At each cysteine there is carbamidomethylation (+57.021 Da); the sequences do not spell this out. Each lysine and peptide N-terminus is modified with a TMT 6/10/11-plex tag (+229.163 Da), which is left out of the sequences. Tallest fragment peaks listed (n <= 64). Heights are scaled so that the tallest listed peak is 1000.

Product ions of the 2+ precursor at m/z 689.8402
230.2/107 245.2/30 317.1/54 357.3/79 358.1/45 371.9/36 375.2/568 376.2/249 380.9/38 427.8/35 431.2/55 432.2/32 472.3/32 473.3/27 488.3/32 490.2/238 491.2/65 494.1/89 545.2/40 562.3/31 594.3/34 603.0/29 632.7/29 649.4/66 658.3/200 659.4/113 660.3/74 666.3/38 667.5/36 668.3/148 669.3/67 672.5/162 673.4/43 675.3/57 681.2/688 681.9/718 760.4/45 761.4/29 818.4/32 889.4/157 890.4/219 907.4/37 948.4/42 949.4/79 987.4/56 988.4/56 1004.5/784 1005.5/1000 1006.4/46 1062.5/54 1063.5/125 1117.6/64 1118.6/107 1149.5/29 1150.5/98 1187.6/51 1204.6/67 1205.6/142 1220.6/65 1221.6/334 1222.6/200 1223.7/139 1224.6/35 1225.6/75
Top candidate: SNGGNTEDLSR (confident, 99%)
PTMs: only the fixed ones | Elemental formula: C51[13C]4H92N17[15N]O23 | Calculated mass: 1377.6687 Da | Precursor mass error: -2.1 ppm | Backbone bonds with an ion: 10 of 10 | Protein: Xanthine dehydrogenase/oxidase (Xdh, P22985) | Protein's organism: Rattus norvegicus | Order not fixed by the main ion series: none
Peak annotations: 1004.5 [b8], 681.2 [p-H2O++], 375.2 [y3], 490.2 [y4], 889.4 [b7], 659.4 [b5], 357.3 [y3-H2O], 1204.6 [b10], 491.2 [y4 13C], 1117.6 [b9], 987.4 [b8-NH3], 431.2 [b2], 317.1 [b1], 1062.5 [y10], 1187.6 [b10-NH3], 760.4 [b6], 948.4 [y9], 545.2 [b4], 472.3 [y4-H2O], 488.3 [b3]

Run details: Source organism: Rattus norvegicus. Experimental condition: strain: Han Wistar (RjHan:WI); time: 12 weeks on diet; diet: CDAA and CSAA animals mixed in one TMT plex. Digestion enzyme: trypsin. Precursors were fragmented using CID; instrument: Orbitrap Fusion Lumos. Fragments were measured at unit resolution, so match them within 0.5 m/z.